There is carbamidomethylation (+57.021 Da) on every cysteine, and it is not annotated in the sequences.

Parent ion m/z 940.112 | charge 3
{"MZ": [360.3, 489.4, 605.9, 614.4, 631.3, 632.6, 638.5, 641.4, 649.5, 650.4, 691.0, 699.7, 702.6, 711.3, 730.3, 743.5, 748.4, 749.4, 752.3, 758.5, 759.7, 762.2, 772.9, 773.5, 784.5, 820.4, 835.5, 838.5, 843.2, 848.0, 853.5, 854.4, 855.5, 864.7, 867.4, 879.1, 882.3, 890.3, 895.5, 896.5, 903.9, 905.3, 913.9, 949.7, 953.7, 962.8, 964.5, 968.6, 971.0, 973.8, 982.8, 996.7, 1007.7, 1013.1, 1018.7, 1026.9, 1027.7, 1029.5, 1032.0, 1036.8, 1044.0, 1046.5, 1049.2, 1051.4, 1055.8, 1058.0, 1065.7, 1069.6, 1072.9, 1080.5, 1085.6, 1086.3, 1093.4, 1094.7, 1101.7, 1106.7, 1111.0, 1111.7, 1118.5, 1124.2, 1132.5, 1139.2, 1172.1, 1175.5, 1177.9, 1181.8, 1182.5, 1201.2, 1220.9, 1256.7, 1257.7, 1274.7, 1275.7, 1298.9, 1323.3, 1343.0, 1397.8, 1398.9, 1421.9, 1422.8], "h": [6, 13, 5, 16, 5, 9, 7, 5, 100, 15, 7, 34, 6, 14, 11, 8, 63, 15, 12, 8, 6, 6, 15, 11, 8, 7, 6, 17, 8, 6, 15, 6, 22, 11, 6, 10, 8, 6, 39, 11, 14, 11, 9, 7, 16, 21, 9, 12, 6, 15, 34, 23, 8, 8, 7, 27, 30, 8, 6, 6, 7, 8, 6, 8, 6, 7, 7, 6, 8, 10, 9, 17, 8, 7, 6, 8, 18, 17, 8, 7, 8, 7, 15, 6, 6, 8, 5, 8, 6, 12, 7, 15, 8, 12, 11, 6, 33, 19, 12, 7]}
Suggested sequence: ILDVNDNAPQFAVFYDTFVCENAR (prob. 99%)
Monoisotopic mass: 2817.3068 Da | Share of listed intensity explained: 49% | Protein match: Cadherin 10 (Cdh10, F1LR98) | Location: 479-502 | Observed mass: 2817.314 Da | Stretches of unproven order: I1-N5, D6-N7, P9-Q10, F11-V13, N22-R24
Labelled peaks: y3 (360.3), y4 (489.4), y5 (649.5), y6 (748.4), y7 (895.5), y8 (996.7), y9 (1111.7), y10 (1274.7), y11 (1421.9), y16²⁺ (982.8), y19²⁺ (1132.5), b7 (784.5), b8 (855.5), b10 (1080.5), b13 (1397.8), b13²⁺ (699.7), b14²⁺ (772.9), b17²⁺ (962.8), b19²⁺ (1085.6), y5-H2O (631.3), y6-H2O (730.3), y9-H2O (1093.4), b8-NH3 (838.5), b17-H2O²⁺ (953.7), y5 13C (650.4), y6 13C (749.4), y7 13C (896.5), y10 13C (1275.7), b13 13C (1398.9), y11 13C (1422.8)

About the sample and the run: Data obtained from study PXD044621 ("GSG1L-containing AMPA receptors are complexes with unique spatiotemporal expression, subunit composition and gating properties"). The sample is from Rattus norvegicus. The study characterises AMPA receptor complexes containing the auxiliary subunit GSG1L in rat brain. GSG1L-containing complexes were affinity purified from solubilized brain membranes of wild-type rats with three anti-GSG1L antibodies, with GSG1L knockout brain as negative control, and co-purified proteins were quantified by LC-MS/MS. Conditions of this sample: material: brain membranes; extract: affinity purified protein complexes, in-gel tryptic digest. The proteins had been digested by trypsin. The mass spectrometer was LTQ Orbitrap Elite. Fragment m/z values are accurate only to about 0.5.